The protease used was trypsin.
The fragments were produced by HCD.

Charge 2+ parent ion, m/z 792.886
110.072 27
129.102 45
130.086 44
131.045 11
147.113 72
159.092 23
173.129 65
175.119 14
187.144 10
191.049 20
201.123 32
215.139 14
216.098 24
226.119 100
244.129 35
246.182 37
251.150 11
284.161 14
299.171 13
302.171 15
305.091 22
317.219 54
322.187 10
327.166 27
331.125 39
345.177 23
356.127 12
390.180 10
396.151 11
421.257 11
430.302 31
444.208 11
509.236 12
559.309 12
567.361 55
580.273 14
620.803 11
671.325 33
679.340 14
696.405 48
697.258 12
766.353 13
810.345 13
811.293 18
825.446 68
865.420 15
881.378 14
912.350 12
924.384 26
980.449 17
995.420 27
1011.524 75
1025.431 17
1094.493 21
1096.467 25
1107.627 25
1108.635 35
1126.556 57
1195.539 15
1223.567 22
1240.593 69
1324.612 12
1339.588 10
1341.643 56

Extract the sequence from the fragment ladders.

Given a precursor m/z of 792.886 and a charge of 2+, the neutral mass equals 1583.757 Da.

y ladder, read from the C-terminal end, beginning with water plus a proton (19.018):
y1 147.113: +128.095 = K
y2 246.182: +99.069 = V
y3 317.219: +71.037 = A
y4 430.302: +113.083 = L/I
y5 567.361: +137.059 = H
y6 696.405: +129.044 = E
y7 825.446: +129.041 = E
y8 1011.524: +186.078 = W
y9 1126.556: +115.032 = D
y10 1240.593: +114.037 = N
y11 1341.643: +101.050 = T
MH+ - last y ion: 243.12 = possibly D + K, or R + S (order not shown)

With a proton (1.007) as the starting point, the b ladder from the N-terminus reads:
b1 131.045: +130.038 = S with the terminal +43.01
b2 244.129: +113.084 = L/I
b3 345.177: +101.048 = T
b? 1339.588: +994.411 = unidentified residues
Last b -> MH+ - H2O (whole peptide): 227.17 = possibly K + V (order not shown)

The peptide that matches is [Carbamyl]-SLTNDWEEHLAVK, with a calculated mass of 1583.758 Da. The ladders do not distinguish L from I.

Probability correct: 90%
Matched peaks: 147.113 y1, 246.182 y2, 317.219 y3, 430.302 y4, 567.361 y5, 696.405 y6, 825.446 y7, 1011.524 y8, 1126.556 y9, 1240.593 y10, 620.803 y10++, 1341.643 y11, 671.325 y11++, 131.045 b1, 244.129 b2, 345.177 b3, 1339.588 b11, 129.102 y1-H2O, 130.086 y1-NH3, 1223.567 y10-NH3, 1324.612 y11-NH3, 226.119 b2-H2O, 327.166 b3-H2O, 187.144 int. LT-CO, 215.139 int. LT, 216.098 int. TN, 251.150 int. HL, 322.187 int. HLA, 331.125 int. TND, 396.151 int. EEH, 421.257 int. HLAV, 444.208 int. LTND, 509.236 int. EEHL, 110.072 imm(H), 159.092 imm(W)